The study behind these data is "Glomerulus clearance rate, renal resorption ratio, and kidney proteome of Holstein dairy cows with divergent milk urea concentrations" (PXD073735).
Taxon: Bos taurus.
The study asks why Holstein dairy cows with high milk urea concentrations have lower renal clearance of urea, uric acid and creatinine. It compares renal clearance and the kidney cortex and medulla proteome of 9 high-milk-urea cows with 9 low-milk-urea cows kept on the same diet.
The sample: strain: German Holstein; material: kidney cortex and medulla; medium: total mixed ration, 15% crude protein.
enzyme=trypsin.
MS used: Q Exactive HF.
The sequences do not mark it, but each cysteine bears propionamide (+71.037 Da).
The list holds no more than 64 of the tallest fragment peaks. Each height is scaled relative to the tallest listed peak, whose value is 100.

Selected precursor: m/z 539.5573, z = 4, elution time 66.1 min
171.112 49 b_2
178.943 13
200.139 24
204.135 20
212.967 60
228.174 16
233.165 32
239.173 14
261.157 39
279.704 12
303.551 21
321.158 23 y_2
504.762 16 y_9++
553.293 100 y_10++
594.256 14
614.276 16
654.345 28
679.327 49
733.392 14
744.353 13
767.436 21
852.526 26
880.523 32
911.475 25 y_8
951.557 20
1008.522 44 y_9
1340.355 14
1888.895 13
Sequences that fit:
* VALEGLRPTIPPGISPHVCK [good, 90%]
Mods: only the fixed ones | Monoisotopic mass: 2154.1983 Da | Intensity explained: 34% | Backbone bonds with an ion: 5 of 19